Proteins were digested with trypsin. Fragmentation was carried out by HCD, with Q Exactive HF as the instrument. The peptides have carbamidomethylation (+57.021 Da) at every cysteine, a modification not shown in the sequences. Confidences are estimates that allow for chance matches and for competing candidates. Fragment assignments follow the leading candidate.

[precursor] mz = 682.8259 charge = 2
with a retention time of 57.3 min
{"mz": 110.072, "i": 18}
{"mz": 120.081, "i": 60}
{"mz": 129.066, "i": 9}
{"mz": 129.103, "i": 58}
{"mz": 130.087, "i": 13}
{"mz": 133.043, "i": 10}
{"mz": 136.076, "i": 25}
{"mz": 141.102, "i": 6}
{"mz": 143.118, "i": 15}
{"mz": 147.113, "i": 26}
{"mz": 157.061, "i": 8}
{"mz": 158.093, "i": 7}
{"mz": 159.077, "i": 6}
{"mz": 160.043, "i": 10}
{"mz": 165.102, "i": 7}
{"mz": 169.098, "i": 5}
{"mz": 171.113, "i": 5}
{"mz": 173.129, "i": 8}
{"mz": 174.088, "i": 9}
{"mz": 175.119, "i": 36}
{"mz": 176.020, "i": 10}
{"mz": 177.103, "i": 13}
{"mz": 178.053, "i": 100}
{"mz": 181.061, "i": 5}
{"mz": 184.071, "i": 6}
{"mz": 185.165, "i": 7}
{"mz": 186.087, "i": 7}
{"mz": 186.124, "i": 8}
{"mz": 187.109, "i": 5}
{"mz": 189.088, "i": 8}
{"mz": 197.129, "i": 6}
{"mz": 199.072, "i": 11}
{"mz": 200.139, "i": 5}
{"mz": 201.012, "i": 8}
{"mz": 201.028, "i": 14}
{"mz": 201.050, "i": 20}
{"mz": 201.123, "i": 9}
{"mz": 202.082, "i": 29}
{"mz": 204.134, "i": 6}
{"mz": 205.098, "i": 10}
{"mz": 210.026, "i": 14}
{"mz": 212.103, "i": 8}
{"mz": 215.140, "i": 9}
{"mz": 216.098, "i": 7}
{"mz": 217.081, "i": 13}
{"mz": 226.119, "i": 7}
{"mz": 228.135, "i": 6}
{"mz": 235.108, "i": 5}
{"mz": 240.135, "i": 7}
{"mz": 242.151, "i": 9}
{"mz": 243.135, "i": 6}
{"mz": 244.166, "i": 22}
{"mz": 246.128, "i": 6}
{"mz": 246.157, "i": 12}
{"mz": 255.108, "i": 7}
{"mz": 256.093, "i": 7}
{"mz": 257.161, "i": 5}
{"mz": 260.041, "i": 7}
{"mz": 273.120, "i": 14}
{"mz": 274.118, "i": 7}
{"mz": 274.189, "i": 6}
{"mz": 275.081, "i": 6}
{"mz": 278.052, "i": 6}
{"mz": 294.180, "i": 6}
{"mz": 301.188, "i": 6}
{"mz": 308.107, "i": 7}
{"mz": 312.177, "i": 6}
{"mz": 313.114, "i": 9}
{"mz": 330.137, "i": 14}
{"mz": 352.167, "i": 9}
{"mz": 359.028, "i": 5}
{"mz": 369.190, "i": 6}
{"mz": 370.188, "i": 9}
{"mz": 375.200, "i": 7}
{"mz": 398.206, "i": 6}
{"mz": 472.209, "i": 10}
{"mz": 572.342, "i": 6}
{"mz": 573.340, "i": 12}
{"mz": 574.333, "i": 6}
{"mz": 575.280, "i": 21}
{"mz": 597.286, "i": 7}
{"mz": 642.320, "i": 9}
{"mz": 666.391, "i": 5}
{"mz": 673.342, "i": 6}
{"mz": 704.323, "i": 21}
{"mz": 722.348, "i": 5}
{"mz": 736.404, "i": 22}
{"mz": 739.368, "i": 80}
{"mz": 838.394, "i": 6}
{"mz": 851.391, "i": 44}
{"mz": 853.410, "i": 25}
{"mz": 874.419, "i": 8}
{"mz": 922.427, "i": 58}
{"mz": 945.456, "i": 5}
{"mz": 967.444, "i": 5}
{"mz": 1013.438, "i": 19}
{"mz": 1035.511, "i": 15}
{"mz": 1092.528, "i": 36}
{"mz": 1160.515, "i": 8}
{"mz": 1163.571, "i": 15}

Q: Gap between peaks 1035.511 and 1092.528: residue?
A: With a residue mass of 57.021, glycine (G) matches the gap of 57.017.

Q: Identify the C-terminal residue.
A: Arginine [R].

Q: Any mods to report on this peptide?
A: Modifications to report: none.

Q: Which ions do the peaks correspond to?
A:
120.081: immonium F
158.093: y1-NH3
174.088: a2
175.119: y1
184.071: b2-H2O
202.082: b2
216.098: internal SAG
242.151: internal AGL
246.157: y2
255.108: b3-H2O
256.093: b3-NH3
273.120: b3
313.114: b4-NH3
330.137: b4
375.200: y3
575.280: y5
704.323: y6
851.391: y7
922.427: y8
1035.511: y9
1092.528: y10
1163.571: y11

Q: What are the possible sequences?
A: NSAGLAFEAEEAR (99%)

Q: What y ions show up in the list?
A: y1, y2, y3, y5, y6, y7, y8, y9, y10 and y11.